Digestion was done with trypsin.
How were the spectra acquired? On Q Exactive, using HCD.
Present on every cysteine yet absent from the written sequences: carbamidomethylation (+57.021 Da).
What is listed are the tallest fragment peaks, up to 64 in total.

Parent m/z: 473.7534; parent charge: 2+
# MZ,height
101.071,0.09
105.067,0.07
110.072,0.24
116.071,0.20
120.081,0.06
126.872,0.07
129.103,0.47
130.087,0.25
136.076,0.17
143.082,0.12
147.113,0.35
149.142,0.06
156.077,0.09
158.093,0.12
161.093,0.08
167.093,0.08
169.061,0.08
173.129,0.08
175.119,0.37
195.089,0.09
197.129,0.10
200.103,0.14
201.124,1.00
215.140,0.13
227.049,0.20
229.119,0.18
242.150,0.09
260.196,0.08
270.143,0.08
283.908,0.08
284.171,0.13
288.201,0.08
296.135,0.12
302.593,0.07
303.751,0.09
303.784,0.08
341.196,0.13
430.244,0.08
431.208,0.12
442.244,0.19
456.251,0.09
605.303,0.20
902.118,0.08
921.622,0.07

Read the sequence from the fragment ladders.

Precursor record: m/z 473.7534 | charge 2+ | neutral mass 945.492 Da.

y ladder (C-terminus first), start = water + proton (19.018):
y1 147.113: +128.095 = K
y2 284.171: +137.058 = H
y3 341.196: +57.025 = G
y4 442.244: +101.048 = T
y5 605.303: +163.059 = Y
From the last y ion to the intact peptide (MH+): 341.20 = residues not identified by this step

Combined: [gap 341.20]YTGHK. These steps give only the mass of each gap.

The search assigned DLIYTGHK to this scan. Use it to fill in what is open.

The gap of 341.20 is DLI, calculated 341.195.
Peptide mass: 945.492 Da (calculated).

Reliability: 99%
Peaks accounted for:
147.11,y_1
284.17,y_2
341.20,y_3
442.24,y_4
605.30,y_5
229.12,b_2
129.10,y_1-H2O
130.09,y_1-NH3
201.12,a_2
167.09,GH-CO internal
195.09,GH internal
296.14,TGH internal
110.07,imm. H
136.08,imm. Y